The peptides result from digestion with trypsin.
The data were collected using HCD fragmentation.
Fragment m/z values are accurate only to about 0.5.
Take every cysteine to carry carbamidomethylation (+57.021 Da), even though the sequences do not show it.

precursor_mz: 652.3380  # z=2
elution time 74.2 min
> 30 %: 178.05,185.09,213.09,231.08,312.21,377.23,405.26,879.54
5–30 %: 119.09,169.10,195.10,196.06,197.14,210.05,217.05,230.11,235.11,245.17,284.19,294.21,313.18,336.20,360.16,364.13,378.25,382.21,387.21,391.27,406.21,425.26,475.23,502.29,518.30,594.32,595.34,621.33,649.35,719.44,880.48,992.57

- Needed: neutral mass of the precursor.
  From (m/z − 1.00728) × 2 we get 1302.661 Da.

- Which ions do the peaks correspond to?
    231.08 y2 +PD
  378.25 y3 +F
  475.23 y4 +P
  879.54 y8
  992.57 y9 +I
  213.09 b2 +DP
  312.21 b3 +V
  425.26 b4 +I
  360.16 y3-18
  594.32 y5-18
  195.10 b2-18
  294.21 b3-18
  185.09 a2
  284.19 a3
  880.48 y8+i

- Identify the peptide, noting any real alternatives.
  DPVIPGIHPFPD (confidence 99%)